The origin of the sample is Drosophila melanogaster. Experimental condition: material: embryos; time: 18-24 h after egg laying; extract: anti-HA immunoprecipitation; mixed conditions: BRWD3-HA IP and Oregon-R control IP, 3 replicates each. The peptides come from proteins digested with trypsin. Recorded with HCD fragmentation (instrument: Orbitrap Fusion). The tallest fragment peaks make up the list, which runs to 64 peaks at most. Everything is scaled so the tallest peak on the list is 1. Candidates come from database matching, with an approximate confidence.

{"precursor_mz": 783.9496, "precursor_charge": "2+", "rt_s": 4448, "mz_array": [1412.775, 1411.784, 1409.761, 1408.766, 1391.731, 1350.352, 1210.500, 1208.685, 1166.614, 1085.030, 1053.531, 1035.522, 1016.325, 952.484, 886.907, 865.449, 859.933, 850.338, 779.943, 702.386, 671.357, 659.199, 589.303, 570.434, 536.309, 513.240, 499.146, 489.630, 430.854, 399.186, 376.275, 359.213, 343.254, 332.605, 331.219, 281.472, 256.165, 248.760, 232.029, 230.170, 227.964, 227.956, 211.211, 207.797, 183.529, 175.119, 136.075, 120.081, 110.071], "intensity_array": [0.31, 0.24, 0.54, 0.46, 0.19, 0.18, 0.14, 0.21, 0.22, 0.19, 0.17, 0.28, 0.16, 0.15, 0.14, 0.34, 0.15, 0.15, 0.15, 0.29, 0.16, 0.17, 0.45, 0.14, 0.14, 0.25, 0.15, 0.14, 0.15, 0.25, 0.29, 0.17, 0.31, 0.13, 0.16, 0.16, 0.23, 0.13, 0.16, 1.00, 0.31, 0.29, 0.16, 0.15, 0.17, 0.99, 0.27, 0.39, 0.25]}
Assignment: (+229.16)-ETEIYSTILLR
ID confidence: near certain, 99%
Elemental formula: C68[13C]4H120N15[15N]O22
Bond coverage: 8 of 10
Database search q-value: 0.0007
Stretches of unproven order: T2-E3
Fragment assignments:
immonium Y: 136.075
y1: 175.119
cleaved tag: 230.170
a1: 331.219
b1: 359.213
b3: 589.303
b4: 702.386
b5: 865.449
b6: 952.484
b7-H2O: 1035.522
b7: 1053.531
b8: 1166.614
y10: 1208.685